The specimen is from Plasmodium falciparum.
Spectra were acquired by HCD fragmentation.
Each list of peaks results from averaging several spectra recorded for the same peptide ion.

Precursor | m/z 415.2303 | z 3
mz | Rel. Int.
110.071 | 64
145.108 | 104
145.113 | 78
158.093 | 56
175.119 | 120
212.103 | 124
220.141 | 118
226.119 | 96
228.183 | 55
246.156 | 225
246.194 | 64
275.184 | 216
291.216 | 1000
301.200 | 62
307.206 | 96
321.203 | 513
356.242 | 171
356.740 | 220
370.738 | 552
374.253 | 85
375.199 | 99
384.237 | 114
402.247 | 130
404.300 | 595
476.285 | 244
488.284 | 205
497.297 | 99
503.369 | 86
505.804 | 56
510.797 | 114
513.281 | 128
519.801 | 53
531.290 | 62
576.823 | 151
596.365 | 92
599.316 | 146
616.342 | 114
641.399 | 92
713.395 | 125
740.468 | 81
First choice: (itraq4)-GTVEPQLEAR, probability 98%
Mods: an iTRAQ 4-plex tag on the N-terminus | Elemental formula: C50[13C]3H90N15[15N]O18 | Intensity explained: 28% | Backbone bonds with an ion: 7 of 9 | Stretches of unproven order: G1-V3
Peaks accounted for: 175.119 is y1, 246.156 is y2, 375.199 is y3, 488.284 is y4, 616.342 is y5, 713.395 is y6, 402.247 is b3, 531.290 is b4, 158.093 is y1-NH3, 599.316 is y5-NH3, 384.237 is b3-H2O, 513.281 is b4-H2O, 275.184 is a2, 374.253 is a3, 145.108 is tag ion